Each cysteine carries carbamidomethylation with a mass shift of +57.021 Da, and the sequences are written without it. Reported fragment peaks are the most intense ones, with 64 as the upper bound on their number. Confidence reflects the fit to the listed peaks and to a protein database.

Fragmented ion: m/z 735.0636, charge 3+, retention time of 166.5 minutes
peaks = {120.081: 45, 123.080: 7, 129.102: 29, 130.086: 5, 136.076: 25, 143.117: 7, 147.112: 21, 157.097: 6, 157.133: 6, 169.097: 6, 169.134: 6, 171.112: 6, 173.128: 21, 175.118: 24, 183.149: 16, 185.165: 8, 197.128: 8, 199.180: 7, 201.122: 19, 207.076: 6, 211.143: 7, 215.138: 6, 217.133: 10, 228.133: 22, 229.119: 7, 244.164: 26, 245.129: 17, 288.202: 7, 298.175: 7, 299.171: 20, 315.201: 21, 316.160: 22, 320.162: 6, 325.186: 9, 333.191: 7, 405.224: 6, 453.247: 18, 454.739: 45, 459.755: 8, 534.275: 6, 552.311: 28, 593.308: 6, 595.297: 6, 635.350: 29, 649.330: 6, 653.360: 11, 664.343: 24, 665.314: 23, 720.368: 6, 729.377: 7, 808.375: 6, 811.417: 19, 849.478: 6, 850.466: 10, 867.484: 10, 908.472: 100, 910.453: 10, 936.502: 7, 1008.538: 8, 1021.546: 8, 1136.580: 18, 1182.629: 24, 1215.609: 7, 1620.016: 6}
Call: PINQVTLTSLDIPFAMFAPK
Probability: 99%
Chemical formula: C103H163N23O28S
Calculated monoisotopic mass: 2202.1759 Da
Explained intensity: 72%
Precursor neutral mass: 2202.169 Da
Fragment annotation: 147.112 = y1, 244.164 = y2, 315.201 = y3, 593.308 = y5, 664.343 = y6, 811.417 = y7, 908.472 = y8, 454.739 = y8^2, 1021.546 = y9, 1136.580 = y10, 211.143 = b2, 325.186 = b3, 453.247 = b4, 552.311 = b5, 653.360 = b6, 867.484 = b8, 1182.629 = b11, 129.102 = y1-H2O, 130.086 = y1-NH3, 298.175 = y3-NH3, 635.350 = b6-H2O, 849.478 = b8-H2O, 850.466 = b8-NH3, 936.502 = b9-H2O, 183.149 = a2, 729.377 = p-NH3^3, 169.097 = int(AP), 173.128 = int(VT-CO), 197.128 = int(TL-H2O), 201.122 = int(VT), 215.138 = int(TL), 217.133 = int(PF-CO), 228.133 = int(IN), 229.119 = int(LD), 245.129 = int(PF), 120.081 = Imm-F

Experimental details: The sample was sourced from Homo sapiens. Recorded for this sample: run type: fraction series; strain: HEK293; material: cells; dose: 1 mg peptide; fraction: 04. Protease: trypsin. Precursors were fragmented using HCD.